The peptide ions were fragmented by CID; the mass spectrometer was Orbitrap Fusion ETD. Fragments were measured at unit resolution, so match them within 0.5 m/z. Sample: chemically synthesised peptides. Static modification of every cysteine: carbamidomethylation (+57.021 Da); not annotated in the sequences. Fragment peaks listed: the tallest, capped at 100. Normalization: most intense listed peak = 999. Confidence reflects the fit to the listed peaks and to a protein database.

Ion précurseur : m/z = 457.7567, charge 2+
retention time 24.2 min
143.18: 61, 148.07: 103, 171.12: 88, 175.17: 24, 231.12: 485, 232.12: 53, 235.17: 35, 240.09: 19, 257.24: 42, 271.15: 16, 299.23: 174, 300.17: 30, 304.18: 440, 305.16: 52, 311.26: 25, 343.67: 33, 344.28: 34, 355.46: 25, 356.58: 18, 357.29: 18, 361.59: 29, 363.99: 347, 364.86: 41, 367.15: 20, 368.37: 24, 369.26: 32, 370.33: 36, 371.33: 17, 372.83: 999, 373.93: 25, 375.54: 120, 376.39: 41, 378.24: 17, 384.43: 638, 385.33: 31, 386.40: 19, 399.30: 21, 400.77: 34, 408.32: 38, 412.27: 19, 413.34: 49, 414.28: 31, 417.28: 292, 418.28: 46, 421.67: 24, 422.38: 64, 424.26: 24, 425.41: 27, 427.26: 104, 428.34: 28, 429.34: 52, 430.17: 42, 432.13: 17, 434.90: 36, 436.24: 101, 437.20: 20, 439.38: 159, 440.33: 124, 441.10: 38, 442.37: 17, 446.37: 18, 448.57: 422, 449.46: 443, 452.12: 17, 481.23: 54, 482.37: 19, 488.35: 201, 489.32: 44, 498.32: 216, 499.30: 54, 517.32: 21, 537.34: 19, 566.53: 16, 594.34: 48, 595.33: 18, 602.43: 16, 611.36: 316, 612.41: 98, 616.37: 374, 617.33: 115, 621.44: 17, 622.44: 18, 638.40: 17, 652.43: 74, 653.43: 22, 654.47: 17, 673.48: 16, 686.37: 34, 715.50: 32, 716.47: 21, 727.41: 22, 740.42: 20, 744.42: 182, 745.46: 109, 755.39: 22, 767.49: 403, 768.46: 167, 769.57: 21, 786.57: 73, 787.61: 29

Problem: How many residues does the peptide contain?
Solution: 8 residues long.

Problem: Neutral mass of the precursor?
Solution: Multiplying (m/z − 1.00728) by 2 gives a neutral mass of 913.499 Da.

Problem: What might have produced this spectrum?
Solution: GIQQALRE [0.99]

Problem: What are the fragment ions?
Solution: 148.07 is y1 +E, 304.18 is y2 +R, 417.28 is y3 +L, 488.35 is y4 +A, 616.37 is y5 +Q, 744.42 is y6 +Q, 372.83 is y6 2+, 171.12 is b2 +GI, 299.23 is b3 +Q, 427.26 is b4 +Q, 498.32 is b5 +A, 611.36 is b6 +L, 767.49 is b7 +R, 384.43 is b7 2+, 727.41 is y6-NH3, 481.23 is b5-NH3, 594.34 is b6-NH3, 143.18 is a2, 448.57 is parent-H2O 2+, 418.28 is y3 13C, 428.34 is b4 13C, 482.37 is b5-NH3 13C, 489.32 is y4 13C, 499.30 is b5 13C, 595.33 is b6-NH3 13C, 612.41 is b6 13C, 617.33 is y5 13C, 745.46 is y6 13C, 768.46 is b7 13C

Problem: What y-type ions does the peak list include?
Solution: y1, y2, y3, y4, y5 and y6.

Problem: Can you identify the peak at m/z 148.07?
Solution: The annotation at m/z 148.07 is y1, which stands for the last residue (E), charge 1+.

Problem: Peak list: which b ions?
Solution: b2, b3, b4, b5, b6 and b7.

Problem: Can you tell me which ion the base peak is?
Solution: Peak at m/z 372.83, assigned y6 2+: the last 6 residues (QQALRE), charge 2+.